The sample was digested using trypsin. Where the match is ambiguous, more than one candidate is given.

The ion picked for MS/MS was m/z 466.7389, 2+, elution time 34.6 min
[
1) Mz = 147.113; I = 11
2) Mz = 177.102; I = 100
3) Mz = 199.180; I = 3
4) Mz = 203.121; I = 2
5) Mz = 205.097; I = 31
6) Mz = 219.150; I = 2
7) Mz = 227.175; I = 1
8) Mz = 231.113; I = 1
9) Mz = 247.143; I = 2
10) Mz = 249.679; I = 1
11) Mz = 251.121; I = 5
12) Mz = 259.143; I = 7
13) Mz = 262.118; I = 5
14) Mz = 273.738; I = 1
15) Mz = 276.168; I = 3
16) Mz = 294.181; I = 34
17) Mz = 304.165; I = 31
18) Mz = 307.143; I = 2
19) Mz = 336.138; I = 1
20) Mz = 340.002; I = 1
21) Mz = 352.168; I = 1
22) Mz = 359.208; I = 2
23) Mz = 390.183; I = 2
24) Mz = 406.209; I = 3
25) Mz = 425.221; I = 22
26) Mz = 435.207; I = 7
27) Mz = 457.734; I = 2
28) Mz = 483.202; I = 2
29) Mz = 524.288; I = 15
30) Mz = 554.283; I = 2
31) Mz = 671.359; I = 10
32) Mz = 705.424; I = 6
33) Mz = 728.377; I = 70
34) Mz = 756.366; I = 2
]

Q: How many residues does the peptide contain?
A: Peptide length = 8 residues.

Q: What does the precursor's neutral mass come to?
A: 931.463 Da, obtained as 2 × (m/z − 1.00728).

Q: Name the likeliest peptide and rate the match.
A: GFGFVMFK, 0.99

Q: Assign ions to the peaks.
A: [(147.113, "y1"), (177.102, "a2"), (203.121, "int(VM-CO)"), (205.097, "b2"), (219.150, "int(FV-CO)"), (231.113, "int(VM)"), (247.143, "int(FV)"), (262.118, "b3"), (276.168, "y2-H2O"), (294.181, "y2"), (304.165, "int(GFV)"), (352.168, "int(FGF)"), (425.221, "y3"), (435.207, "int(GFVM)"), (457.734, "parent-H2O 2+"), (524.288, "y4"), (671.359, "y5"), (728.377, "y6")]

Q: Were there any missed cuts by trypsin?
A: It has none.

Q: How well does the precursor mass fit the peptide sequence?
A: Referenced to the computed m/z of 466.7386, the error is +0.7 ppm.